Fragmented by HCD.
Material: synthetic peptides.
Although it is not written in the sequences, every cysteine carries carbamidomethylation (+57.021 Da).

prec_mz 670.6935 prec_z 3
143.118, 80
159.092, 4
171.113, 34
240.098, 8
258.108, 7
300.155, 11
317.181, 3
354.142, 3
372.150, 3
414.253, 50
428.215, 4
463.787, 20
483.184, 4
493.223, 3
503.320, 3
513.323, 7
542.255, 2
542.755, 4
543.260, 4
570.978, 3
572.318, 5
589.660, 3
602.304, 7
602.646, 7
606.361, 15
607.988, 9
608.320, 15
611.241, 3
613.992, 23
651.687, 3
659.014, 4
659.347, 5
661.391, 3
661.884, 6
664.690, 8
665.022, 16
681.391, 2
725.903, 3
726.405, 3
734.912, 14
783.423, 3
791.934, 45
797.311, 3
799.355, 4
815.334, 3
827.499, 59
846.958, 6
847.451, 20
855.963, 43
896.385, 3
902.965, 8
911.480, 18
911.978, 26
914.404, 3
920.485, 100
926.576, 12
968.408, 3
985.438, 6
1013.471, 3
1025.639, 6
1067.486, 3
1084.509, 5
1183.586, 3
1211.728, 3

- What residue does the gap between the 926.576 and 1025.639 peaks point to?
  The interval measures 99.063 and matches valine (V), residue mass 99.068.

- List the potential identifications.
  {"GIEQNEQWVVPQVKVEK": "confident"}

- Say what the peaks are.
  503.320 = y4, 827.499 = y7, 414.253 = y7^2, 926.576 = y8, 463.787 = y8^2, 1025.639 = y9, 513.323 = y9^2, 606.361 = y10^2, 734.912 = y12^2, 791.934 = y13^2, 855.963 = y14^2, 570.978 = y14^3, 920.485 = y15^2, 613.992 = y15^3, 651.687 = y16^3, 171.113 = b2, 300.155 = b3, 428.215 = b4, 542.255 = b5, 799.355 = b7, 985.438 = b8, 1084.509 = b9, 661.391 = y11-H2O^2, 661.884 = y11-NH3^2, 725.903 = y12-H2O^2, 726.405 = y12-NH3^2, 783.423 = y13-NH3^2, 846.958 = y14-H2O^2, 847.451 = y14-NH3^2, 911.480 = y15-H2O^2, 911.978 = y15-NH3^2, 968.408 = b8-NH3, 1067.486 = b9-NH3, 143.118 = a2, 664.690 = prec-H2O^3, 665.022 = prec-NH3^3, 240.098 = EQ-H2O internal, 258.108 = EQ internal, 354.142 = EQN-H2O internal, 372.150 = EQN internal, 543.260 = EQWV internal, 681.391 = PQVKVE internal, 159.092 = immonium W